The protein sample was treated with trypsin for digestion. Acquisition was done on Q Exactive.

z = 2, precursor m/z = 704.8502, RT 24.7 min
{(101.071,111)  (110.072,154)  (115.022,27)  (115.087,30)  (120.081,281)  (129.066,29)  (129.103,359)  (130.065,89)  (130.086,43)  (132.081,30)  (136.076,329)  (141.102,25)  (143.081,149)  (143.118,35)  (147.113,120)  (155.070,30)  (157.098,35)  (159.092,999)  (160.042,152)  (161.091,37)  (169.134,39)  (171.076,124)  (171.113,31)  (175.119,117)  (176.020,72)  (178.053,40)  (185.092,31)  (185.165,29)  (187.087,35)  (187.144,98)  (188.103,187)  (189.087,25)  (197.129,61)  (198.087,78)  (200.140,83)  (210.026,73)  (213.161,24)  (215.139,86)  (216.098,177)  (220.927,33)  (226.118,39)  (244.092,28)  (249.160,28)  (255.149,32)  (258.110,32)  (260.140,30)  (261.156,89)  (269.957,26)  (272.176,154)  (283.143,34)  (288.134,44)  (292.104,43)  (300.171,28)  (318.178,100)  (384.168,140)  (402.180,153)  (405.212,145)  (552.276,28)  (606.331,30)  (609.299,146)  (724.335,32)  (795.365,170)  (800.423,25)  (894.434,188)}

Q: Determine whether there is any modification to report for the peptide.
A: No, none to report.

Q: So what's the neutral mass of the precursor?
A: 1407.686 Da, i.e. (m/z − 1.00728) × 2.

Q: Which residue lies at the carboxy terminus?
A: Lysine, symbol K.

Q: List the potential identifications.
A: NTWIVADGFSGNK (99%)

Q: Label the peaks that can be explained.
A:
mz,ion
120.081,Imm-F
129.103,y1-H2O+
130.086,y1-NH3+
143.118,int VA-CO
147.113,y1+
159.092,Imm-W
171.113,int VA
185.165,int IV-CO
188.103,a2+
198.087,b2-H2O+
213.161,int IV
216.098,b2+
244.092,int ADG
260.140,int TW-CO
261.156,y2+
272.176,int WI-CO
288.134,int TW
300.171,int WI
318.178,y3+
384.168,b3-H2O+
402.180,b3+
405.212,y4+
552.276,y5+
609.299,y6+
795.365,y8+
894.434,y9+

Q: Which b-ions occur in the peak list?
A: b2 and b3.

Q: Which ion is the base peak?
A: The peak at m/z 159.092 is assigned to Imm-W, which represents the immonium ion of tryptophan.